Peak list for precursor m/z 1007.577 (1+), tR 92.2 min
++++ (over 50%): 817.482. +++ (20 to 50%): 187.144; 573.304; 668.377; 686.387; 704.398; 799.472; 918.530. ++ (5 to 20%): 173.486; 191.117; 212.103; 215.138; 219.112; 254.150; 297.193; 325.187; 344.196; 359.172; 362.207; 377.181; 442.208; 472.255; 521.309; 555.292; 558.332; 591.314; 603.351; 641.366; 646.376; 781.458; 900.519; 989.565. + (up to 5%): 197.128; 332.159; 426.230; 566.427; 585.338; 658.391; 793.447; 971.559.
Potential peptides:
1. TIFAGTLITA	confident, 99%
Formula: C47H78N10O14
Monoisotopic mass: 1006.5699 Da
Peak annotations: 187.14 a2, 191.12 FA-28 internal, 215.14 b2, 219.11 FA internal, 362.21 b3, 377.18 FAGT internal, 472.26 b5-18, 573.30 b6-18, 591.31 b6, 646.38 y7, 686.39 b7-18, 704.40 b7, 793.45 y8, 799.47 b8-18, 817.48 b8, 900.52 b9-18, 918.53 b9, 989.57 p-18

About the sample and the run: The sample under study is from Homo sapiens. Sample details: run type: fraction series; strain: SK-N-MC expressing HLA-A*02:01; material: cells; health: Ewing sarcoma; treatment: untreated; extract: HLA class I peptides (bb7.2 immunoprecipitation); fraction: 1. Enzyme: none (no digestion step). Acquired on Orbitrap Fusion.